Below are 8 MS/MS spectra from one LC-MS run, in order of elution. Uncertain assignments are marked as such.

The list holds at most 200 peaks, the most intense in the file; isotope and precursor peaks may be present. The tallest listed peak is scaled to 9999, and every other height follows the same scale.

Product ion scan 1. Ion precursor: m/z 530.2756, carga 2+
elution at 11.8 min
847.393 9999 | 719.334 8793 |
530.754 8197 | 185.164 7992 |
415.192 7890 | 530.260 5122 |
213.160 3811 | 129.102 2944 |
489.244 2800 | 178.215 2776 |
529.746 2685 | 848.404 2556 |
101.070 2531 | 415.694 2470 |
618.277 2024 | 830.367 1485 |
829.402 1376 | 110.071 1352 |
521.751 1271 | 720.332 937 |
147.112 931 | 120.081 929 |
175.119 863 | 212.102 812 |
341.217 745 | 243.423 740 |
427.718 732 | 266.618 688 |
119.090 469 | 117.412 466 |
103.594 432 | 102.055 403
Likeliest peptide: LVQTEGQER
Chance of being right: 0.99
Calculated monoisotopic mass: 1058.5356 Da | Precursor error: +1.0 ppm | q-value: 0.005
Fragment annotation: 847.393 y7 | 719.334 y6 | 185.164 a2 | 415.192 y3-NH3 | 213.160 b2 | 489.244 y4 | 848.404 y7 iso1 | 101.070 immonium Q | 830.367 y7-NH3 | 720.332 y6 iso1 | 175.119 y1 | 341.217 b3 | 102.055 immonium E

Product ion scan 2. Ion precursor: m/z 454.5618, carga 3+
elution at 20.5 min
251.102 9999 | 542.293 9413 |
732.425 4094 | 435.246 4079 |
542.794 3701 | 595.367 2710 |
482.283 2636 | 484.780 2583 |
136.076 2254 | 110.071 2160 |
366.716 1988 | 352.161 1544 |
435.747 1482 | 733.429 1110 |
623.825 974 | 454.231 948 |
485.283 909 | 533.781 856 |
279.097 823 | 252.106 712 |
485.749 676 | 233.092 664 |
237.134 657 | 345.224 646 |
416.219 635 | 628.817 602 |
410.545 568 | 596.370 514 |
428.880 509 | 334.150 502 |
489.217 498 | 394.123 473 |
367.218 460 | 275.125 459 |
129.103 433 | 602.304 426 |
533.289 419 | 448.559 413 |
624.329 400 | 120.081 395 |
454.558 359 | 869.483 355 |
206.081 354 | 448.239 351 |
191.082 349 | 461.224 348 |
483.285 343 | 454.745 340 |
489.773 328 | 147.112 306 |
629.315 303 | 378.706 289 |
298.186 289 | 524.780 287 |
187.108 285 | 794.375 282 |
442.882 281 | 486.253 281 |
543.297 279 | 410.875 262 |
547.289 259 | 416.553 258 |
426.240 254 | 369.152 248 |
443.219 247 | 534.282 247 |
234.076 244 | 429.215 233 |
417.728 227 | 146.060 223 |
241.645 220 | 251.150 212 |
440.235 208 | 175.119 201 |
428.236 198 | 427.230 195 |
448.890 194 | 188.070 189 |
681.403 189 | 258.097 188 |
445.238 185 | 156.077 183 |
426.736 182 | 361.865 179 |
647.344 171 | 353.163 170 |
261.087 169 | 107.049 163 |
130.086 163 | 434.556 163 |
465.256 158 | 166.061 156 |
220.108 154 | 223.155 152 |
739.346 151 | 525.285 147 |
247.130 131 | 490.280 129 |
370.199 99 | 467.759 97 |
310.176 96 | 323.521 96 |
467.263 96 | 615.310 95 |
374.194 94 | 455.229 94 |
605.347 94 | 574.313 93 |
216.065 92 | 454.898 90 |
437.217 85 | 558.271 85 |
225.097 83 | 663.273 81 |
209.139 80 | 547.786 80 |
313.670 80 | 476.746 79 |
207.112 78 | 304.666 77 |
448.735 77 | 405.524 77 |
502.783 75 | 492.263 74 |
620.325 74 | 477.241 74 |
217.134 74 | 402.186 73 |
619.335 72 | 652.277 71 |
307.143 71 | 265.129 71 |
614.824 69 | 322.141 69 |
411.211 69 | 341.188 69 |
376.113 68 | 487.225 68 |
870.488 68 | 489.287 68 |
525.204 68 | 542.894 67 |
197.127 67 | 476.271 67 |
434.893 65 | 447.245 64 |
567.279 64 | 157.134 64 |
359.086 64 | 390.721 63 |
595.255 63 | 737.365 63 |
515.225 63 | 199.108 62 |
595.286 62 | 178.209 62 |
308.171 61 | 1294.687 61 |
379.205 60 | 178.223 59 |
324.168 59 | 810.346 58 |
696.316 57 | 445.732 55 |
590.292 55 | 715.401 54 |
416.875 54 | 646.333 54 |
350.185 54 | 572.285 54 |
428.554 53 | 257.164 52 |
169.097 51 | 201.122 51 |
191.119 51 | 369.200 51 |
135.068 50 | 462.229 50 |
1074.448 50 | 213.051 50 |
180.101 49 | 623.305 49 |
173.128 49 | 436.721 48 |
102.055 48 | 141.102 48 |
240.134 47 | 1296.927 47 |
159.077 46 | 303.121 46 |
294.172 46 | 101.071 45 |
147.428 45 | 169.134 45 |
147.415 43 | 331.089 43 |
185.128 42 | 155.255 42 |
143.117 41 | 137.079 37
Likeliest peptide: DYDVHHLHRGL
Chance of being right: 0.99
Calculated monoisotopic mass: 1360.6636 Da | Precursor error: -0.0 ppm | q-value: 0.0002
Fragment annotation: 251.102 a2 | 542.293 y9++ | 732.425 y6 | 435.246 y7++ | 542.794 y9++ iso1 | 595.367 y5 | 482.283 y4 | 484.780 y8++ | 136.076 immonium Y | 110.071 immonium H | 366.716 y6++ | 352.161 int DVH | 435.747 y7++ iso1 | 733.429 y6 iso1 | 623.825 y10++ | 485.283 y8++ iso1 | 533.781 y9-NH3++ | 279.097 b2 | 252.106 a2 iso1 | 237.134 int VH | 345.224 y3 | 416.219 y10+++ | 596.370 y5 iso1 | 489.217 int DVHH | 394.123 b3 | 367.218 y6++ iso1 | 275.125 int HH | 533.289 y9-H2O++ | 448.559 p-H2O+++ | 624.329 y10++ iso1 | 454.558 p+++ | 869.483 y7 | 483.285 y4 iso1 | 298.186 y5++ | 543.297 y9++ iso2 | 416.553 y10+++ iso1 | 534.282 y9-NH3++ iso1 | 241.645 y4++ | 251.150 int HL | 448.890 p-H2O+++ iso1 | 361.865 y9+++ | 353.163 int DVH iso1 | 261.087 b2-H2O | 465.256 y4-NH3 | 223.155 int HL-CO | 247.130 int HH-CO | 323.521 y8+++ | 615.310 y10-NH3++ | 374.194 int VHH | 455.229 p+++ iso2 | 454.898 p+++ iso1 | 209.139 int VH-CO | 614.824 y10-H2O++ | 376.113 b3-H2O | 870.488 y7 iso1 | 476.271 y8-NH3++ | 515.225 int YDVH | 715.401 y6-NH3 | 294.172 int HR | 137.079 immonium Y iso1

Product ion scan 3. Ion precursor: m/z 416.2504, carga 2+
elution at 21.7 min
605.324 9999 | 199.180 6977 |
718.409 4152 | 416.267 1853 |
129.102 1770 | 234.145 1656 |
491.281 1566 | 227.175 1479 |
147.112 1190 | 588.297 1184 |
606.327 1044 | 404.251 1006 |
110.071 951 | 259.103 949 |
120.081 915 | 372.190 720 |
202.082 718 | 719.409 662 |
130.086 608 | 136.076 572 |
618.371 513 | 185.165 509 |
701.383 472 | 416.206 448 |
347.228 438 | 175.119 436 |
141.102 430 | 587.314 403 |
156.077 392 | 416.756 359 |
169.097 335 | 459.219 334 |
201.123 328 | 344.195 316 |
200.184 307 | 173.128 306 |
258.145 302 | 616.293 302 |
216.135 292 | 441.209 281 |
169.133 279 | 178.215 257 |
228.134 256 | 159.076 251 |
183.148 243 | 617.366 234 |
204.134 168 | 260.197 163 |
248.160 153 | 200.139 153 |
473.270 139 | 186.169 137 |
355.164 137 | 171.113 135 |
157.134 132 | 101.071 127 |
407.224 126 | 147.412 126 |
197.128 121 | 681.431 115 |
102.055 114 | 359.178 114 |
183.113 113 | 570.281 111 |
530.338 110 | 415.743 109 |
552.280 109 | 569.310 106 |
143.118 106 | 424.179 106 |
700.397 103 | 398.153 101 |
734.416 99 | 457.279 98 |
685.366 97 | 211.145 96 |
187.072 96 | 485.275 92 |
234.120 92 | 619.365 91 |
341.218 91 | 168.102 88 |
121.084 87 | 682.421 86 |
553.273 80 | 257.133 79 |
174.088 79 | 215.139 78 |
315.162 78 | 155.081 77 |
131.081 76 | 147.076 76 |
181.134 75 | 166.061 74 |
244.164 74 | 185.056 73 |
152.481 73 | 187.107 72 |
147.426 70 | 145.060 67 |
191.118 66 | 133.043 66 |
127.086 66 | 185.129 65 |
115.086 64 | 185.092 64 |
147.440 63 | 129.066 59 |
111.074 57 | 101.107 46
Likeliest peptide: LLNSGLSK
Chance of being right: 0.99
Calculated monoisotopic mass: 830.4862 Da | Precursor error: +0.1 ppm | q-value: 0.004
Fragment annotation: 605.324 y6 | 199.180 a2 | 718.409 y7 | 129.102 y1-H2O | 234.145 y2 | 491.281 y5 | 227.175 b2 | 147.112 y1 | 588.297 y6-NH3 | 606.327 y6 iso1 | 404.251 y4 | 259.103 int NSG | 372.190 int LNSG | 202.082 int NS | 719.409 y7 iso1 | 130.086 y1-NH3 | 701.383 y7-NH3 | 347.228 y3 | 587.314 y6-H2O | 201.123 int LS | 200.184 a2 iso1 | 173.128 int LS-CO | 258.145 int SGL | 216.135 y2-H2O | 228.134 int LN | 200.139 int LN-CO | 473.270 y5-H2O | 171.113 int GL | 183.113 int LS-H2O | 143.118 int GL-CO | 700.397 y7-H2O | 457.279 a5 | 485.275 b5 | 341.218 b3 | 174.088 int NS-CO | 315.162 int LNS | 145.060 int SG | 101.107 immonium K

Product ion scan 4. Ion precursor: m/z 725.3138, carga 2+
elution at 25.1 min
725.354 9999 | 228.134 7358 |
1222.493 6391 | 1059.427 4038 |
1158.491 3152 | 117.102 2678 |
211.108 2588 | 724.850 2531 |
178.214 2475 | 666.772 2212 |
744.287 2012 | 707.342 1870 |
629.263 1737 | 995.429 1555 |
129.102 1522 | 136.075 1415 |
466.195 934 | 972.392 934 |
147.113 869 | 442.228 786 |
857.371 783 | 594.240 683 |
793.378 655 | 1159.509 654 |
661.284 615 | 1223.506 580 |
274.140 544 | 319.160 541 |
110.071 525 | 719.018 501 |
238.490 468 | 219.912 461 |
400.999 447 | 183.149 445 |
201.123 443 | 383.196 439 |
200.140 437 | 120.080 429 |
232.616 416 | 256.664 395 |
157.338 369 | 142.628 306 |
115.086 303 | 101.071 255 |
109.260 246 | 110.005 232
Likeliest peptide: VQYSDIDYM(+15.99)DGK
Chance of being right: 0.99
Calculated monoisotopic mass: 1448.6130 Da | Precursor error: +0.1 ppm | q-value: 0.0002
Fragment annotation: 228.134 b2 | 1222.493 y10 | 1059.427 y9 | 1158.491 y10-CH4SO | 211.108 b2-NH3 | 666.772 y11-H2O++ | 744.287 y6 | 629.263 y5 | 995.429 y9-CH4SO | 129.102 y1-H2O | 136.075 immonium Y | 466.195 y4 | 972.392 y8 | 147.113 y1 | 857.371 y7 | 793.378 y7-CH4SO | 1159.509 y10-CH4SO iso1 | 1223.506 y10 iso1 | 319.160 y3 | 200.140 a2 | 101.071 immonium Q

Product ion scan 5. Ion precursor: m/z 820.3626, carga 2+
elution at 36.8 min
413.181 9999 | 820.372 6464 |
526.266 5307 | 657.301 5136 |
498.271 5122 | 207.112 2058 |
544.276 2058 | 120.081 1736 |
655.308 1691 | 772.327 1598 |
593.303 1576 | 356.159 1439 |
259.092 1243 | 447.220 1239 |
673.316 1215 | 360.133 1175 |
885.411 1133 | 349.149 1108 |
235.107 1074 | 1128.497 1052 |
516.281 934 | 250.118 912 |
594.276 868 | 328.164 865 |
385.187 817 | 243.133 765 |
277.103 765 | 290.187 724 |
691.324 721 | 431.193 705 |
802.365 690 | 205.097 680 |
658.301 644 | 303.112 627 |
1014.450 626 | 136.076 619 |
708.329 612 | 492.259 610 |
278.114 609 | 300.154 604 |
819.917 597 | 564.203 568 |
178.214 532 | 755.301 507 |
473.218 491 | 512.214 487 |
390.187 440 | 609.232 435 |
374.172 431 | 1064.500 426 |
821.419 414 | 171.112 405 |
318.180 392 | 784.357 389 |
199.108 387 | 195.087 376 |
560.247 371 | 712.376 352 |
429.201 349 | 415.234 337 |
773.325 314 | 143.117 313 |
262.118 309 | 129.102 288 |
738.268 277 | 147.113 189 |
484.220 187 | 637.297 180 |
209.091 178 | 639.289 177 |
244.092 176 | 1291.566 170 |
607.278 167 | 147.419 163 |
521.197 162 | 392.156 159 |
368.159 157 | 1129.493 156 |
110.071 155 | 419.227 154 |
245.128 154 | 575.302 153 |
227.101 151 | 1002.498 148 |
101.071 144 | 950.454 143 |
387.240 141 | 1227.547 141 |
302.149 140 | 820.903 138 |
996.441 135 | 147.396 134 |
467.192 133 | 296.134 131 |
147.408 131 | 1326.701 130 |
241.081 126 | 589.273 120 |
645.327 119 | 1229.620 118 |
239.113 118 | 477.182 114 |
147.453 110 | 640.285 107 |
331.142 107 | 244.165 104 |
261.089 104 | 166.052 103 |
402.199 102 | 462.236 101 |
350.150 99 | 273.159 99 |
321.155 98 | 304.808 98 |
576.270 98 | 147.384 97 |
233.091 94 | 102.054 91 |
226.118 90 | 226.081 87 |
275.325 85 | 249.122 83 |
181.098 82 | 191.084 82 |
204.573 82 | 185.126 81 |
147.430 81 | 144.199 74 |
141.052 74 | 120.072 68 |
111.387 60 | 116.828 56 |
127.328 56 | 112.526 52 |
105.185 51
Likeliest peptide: SFNYNEIDPSLGHM(+15.99)
Chance of being right: 0.90
Calculated monoisotopic mass: 1638.6984 Da | Precursor error: +7.5 ppm | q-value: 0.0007
Fragment annotation: 657.301 y6 | 207.112 a2 | 120.081 immonium F | 772.327 y7 | 593.303 y6-CH4SO | 360.133 y3 | 885.411 y8 | 349.149 b3 | 235.107 b2 | 1128.497 y10 | 658.301 y6 iso1 | 303.112 y2 | 1014.450 y9 | 136.076 immonium Y | 708.329 y7-CH4SO | 492.259 int PSLGH | 755.301 b6 | 473.218 y4 | 512.214 b4 | 609.232 b5-NH3 | 1064.500 y10-CH4SO | 821.419 y8-CH4SO | 560.247 y5 | 773.325 y7 iso1 | 738.268 b6-NH3 | 484.220 a4 | 639.289 y6-H2O | 1291.566 y11 | 521.197 int NYNE | 392.156 int NYN | 1129.493 y10 iso1 | 110.071 immonium H | 950.454 y9-CH4SO | 1227.547 y11-CH4SO | 996.441 y9-H2O | 296.134 y3-CH4SO | 239.113 y2-CH4SO | 640.285 y6-H2O iso1 | 331.142 b3-H2O | 166.052 y1 | 350.150 b3 iso1 | 321.155 a3 | 102.054 immonium E

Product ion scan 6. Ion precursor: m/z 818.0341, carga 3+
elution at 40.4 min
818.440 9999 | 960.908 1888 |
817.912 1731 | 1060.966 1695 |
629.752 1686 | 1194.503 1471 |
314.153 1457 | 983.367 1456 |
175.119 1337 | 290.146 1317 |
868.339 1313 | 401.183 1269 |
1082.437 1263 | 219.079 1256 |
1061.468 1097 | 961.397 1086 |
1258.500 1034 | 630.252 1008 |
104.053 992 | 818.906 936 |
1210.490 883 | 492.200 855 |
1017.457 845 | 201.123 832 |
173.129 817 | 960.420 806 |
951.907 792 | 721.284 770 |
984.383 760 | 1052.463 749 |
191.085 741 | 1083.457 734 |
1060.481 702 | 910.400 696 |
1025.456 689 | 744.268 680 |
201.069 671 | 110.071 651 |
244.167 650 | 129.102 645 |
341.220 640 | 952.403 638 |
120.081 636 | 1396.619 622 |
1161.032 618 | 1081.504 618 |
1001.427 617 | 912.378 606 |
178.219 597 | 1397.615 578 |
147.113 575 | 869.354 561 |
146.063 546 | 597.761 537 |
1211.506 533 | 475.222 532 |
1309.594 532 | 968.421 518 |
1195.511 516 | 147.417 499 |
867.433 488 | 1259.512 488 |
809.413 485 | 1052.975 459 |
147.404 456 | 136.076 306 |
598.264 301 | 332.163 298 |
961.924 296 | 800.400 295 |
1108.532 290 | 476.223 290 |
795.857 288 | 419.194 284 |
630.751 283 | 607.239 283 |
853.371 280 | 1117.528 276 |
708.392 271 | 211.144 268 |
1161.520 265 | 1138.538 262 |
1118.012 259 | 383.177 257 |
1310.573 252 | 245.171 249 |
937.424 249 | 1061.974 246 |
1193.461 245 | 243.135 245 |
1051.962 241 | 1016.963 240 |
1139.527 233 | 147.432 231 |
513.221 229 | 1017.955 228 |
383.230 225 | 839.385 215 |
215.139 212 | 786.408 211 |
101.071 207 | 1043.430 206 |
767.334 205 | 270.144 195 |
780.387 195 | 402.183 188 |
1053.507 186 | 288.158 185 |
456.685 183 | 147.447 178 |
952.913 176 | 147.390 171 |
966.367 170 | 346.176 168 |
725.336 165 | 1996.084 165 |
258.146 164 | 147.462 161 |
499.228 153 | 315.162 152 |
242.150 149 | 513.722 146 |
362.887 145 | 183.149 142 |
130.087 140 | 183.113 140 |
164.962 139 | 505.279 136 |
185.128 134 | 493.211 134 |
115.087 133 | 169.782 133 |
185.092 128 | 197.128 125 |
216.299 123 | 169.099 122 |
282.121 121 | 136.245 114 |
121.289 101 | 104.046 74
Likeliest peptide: MSLSITNN(+0.98)GHSVQVDFNDSDDR
Chance of being right: 0.80
Competing matches: MSLSITNNGHSVQVDFNDSDDR via the M+1 peak (confidence 0.10)
A deamidated peptide is hard to tell from a heavier isotope of the unmodified one.
Fragment annotation (top candidate): 960.908 y17++ | 1060.966 y19++ | 314.153 b3-H2O | 983.367 y8 | 175.119 y1 | 290.146 y2 | 868.339 y7 | 401.183 b4-H2O | 1082.437 y9 | 219.079 b2 | 1061.468 y19++ iso1 | 961.397 y17++ iso1 | 104.053 immonium M | 1210.490 y10 | 492.200 y4 | 1017.457 y18++ | 201.123 int SL | 173.129 int SL-CO | 951.907 y17-H2O++ | 721.284 y6 | 984.383 y8 iso1 | 1052.463 y19-NH3++ | 191.085 a2 | 1083.457 y9 iso1 | 910.400 y16++ | 201.069 b2-H2O | 110.071 immonium H | 952.403 y17-H2O++ iso1 | 120.081 immonium F | 1396.619 y12 | 1161.032 y21++ | 1397.615 y12 iso1 | 869.354 y7 iso1 | 1211.506 y10 iso1 | 1309.594 y11 | 1052.975 y19-NH3++ iso1 | 332.163 b3 | 1108.532 y20-H2O++ | 476.223 int VDFN | 795.857 y14++ | 419.194 b4 | 607.239 y5 | 853.371 y15++ | 1117.528 y20++ | 1161.520 y21++ iso1 | 1118.012 y20++ iso1 | 1061.974 y19++ iso2 | 1193.461 y10-NH3 | 1051.962 y19-H2O++ | 1139.527 b21++ | 1017.955 y18++ iso1 | 215.139 int IT | 101.071 immonium Q | 767.334 y13++ | 270.144 int SLS-H2O | 402.183 b4-H2O iso1 | 288.158 int SLS | 952.913 y17-H2O++ iso2 | 966.367 y8-NH3 | 315.162 b3-H2O iso1 | 183.113 int SL-H2O | 493.211 y4 iso1 | 197.128 int IT-H2O | 282.121 int GHS

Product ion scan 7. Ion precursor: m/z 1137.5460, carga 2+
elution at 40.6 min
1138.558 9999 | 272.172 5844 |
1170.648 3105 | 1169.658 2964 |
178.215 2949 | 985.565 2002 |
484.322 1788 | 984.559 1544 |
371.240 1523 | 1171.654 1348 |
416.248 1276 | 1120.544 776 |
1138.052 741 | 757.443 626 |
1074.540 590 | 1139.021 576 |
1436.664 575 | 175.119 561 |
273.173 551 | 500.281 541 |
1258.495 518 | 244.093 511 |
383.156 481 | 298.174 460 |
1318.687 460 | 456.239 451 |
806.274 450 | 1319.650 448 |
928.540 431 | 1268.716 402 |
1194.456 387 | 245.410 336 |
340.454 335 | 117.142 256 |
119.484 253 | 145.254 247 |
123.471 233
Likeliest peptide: VQDDM(+15.99)GTQDVGQGGIC(+57.02)ILVPR
Chance of being right: 0.90
Calculated monoisotopic mass: 2273.0780 Da | Precursor error: -0.3 ppm | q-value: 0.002
Fragment annotation: 272.172 y2 | 1170.648 y11 iso1 | 1169.658 y11 | 484.322 y4 | 984.559 y9 | 371.240 y3 | 1171.654 y11 iso2 | 757.443 y6 | 175.119 y1 | 273.173 y2 iso1 | 244.093 int QD | 1268.716 y12

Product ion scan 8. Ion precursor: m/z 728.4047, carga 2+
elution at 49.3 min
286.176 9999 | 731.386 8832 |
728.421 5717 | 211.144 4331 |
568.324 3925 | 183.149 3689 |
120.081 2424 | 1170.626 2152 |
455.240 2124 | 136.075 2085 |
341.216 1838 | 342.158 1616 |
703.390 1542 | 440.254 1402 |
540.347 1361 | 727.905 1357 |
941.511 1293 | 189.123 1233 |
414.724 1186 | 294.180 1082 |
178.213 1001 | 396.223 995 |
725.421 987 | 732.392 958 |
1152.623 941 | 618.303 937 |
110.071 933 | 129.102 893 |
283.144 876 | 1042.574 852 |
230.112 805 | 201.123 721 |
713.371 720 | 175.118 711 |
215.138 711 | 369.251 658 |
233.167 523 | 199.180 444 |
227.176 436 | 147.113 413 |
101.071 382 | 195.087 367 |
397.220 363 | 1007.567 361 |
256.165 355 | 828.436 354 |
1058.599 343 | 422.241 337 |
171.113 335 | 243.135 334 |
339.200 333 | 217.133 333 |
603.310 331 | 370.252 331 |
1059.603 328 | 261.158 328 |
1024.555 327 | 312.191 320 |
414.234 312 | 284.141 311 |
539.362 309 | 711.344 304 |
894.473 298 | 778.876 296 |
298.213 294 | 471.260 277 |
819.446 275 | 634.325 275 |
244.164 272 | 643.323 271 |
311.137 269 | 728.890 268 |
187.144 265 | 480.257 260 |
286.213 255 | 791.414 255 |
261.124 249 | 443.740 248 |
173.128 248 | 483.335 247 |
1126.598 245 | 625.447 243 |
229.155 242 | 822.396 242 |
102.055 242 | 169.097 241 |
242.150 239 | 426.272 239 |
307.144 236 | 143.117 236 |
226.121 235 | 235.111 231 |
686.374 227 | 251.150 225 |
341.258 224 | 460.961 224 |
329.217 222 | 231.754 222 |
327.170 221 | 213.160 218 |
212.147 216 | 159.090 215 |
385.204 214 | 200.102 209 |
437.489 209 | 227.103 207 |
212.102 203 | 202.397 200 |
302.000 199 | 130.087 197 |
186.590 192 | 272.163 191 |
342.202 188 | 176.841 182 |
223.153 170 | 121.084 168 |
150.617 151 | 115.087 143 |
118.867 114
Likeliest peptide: GHFLLYPITQPLG
Chance of being right: 0.99
Calculated monoisotopic mass: 1454.7922 Da | Precursor error: +1.8 ppm | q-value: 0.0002
Fragment annotation: 286.176 y3 | 731.386 b6 | 211.144 int PI | 568.324 b5 | 183.149 int PI-CO | 120.081 immonium F | 1170.626 b10 | 455.240 b4 | 136.075 immonium Y | 342.158 b3 | 703.390 a6 | 440.254 int PITQ | 941.511 b8 | 189.123 y2 | 414.724 b7++ | 294.180 int PIT-H2O | 396.223 y4-H2O | 725.421 y7 | 732.392 b6 iso1 | 1152.623 b10-H2O | 110.071 immonium H | 1042.574 b9 | 230.112 int TQ | 713.371 b6-H2O | 215.138 int IT | 233.167 int FL-CO | 199.180 int LL-CO | 227.176 int LL | 101.071 immonium Q | 195.087 b2 | 397.220 y4-H2O iso1 | 828.436 b7 | 171.113 y2-H2O | 339.200 int QPL | 261.158 int FL | 1024.555 b9-H2O | 312.191 int PIT | 414.234 y4 | 471.260 b8++ | 187.144 int IT-CO | 261.124 int YP | 226.121 int QP | 327.170 int TQP | 212.147 int PI iso1 | 212.102 int TQ-H2O | 121.084 immonium F iso1

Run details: Sample conditions: run type: standard; material: synthetic tryptic peptide pool. Mass spectrometer Orbitrap Fusion ETD, fragmentation HCD. No biological sample was used; the peptides were synthesised.